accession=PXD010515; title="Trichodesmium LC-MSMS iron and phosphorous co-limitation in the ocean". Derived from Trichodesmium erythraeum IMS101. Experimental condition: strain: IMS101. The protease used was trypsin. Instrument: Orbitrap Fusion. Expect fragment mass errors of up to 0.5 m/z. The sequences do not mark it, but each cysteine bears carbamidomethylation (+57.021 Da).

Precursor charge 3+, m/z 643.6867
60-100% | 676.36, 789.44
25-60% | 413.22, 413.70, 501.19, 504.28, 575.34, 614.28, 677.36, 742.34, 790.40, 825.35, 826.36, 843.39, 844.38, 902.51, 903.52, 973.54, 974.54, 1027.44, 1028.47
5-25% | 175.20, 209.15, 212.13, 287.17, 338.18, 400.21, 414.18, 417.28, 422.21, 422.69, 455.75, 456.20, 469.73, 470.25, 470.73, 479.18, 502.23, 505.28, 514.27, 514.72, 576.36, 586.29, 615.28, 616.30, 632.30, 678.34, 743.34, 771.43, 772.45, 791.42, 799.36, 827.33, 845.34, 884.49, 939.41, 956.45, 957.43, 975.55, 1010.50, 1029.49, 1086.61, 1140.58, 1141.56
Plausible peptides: {"HAEYIQTLALLTASIER": "confident"}
Chemical formula: C86H141N23O27
Precursor mass error: +0.8 ppm
Cleavages seen: 13 of 16
Protein: Adenylosuccinate lyase (Tery_4169, Q10X49)
Position in protein: 219-235
Measured neutral mass: 1928.038 Da
Residues whose order the peaks leave open: H1-E3, I15-E16
Fragment annotation: y1 at 175.20; y3 at 417.28; y4 at 504.28; y5 at 575.34; y6 at 676.36; y7 at 789.44; y8 at 902.51; y9 at 973.54; y10 at 1086.61; b3 at 338.18; b4 at 501.19; b5 at 614.28; b6 at 742.34; b7 at 843.39; b7++ at 422.21; b8 at 956.45; b9 at 1027.44; b9++ at 514.27; b10 at 1140.58; y2-NH3 at 287.17; y3-NH3 at 400.21; y7-H2O at 771.43; y8-H2O at 884.49; b7-H2O at 825.35; b8-NH3 at 939.41; b8-H2O++ at 469.73; b9-NH3 at 1010.50; a5 at 586.29; b2 or y3++ at 209.15; b4 isotope at 502.23; y4 isotope at 505.28; y5 isotope at 576.36; b5 isotope at 615.28; y6 isotope at 677.36; y7 isotope at 790.40; y8 isotope at 903.52; b8 isotope at 957.43